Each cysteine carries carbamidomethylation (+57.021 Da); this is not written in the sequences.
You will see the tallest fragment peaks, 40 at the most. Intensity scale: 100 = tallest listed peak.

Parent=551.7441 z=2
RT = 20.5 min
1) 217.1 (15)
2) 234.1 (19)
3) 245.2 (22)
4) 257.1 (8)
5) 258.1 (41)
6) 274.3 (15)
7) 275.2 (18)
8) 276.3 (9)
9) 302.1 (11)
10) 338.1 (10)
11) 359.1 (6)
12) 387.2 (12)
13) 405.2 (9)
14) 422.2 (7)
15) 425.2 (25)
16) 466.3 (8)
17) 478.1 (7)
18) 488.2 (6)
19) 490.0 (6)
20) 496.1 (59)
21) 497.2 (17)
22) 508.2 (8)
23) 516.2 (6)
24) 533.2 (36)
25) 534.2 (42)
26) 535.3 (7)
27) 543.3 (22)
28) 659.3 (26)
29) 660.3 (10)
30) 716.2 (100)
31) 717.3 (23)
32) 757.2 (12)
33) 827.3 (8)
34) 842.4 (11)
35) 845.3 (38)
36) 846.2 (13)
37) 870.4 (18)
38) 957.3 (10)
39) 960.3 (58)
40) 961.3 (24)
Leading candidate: AADEGYASYR [firm]
Molecular formula: C47H67N13O18; Monoisotopic mass: 1101.4727 Da; Precursor error: +0.9 ppm; Bonds covered: 8 of 9; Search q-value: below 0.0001; Protein: Putative NAD(P)H nitroreductase YdgI (ydgI, P96707); Location: 190-199; Protein's organism: Bacillus subtilis; Measured neutral mass: 1101.474 Da; Order taken from the database: Y9-R10
Peak annotations:
ion	m/z
b3	258.1
y2	338.1
a4	359.1
b4	387.2
y3	425.2
y4-H2O	478.1
y4	496.1
y4 isotope	497.2
y9 2+	516.2
y5	659.3
y5 isotope	660.3
y6	716.2
y6 isotope	717.3
y7-H2O	827.3
y7	845.3
y7 isotope	846.2
y8	960.3
y8 isotope	961.3

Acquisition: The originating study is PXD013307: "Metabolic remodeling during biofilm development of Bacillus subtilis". Sample origin: Bacillus subtilis subsp. subtilis NCIB 3610 = ATCC 6051 = DSM 10. Sample details: strain: NCIB 3610; material: pellicle biofilm cells; time: 28 h. Enzyme used for proteolysis: trypsin. These are HCD spectra. MS2 resolution: low (0.5 m/z tolerance).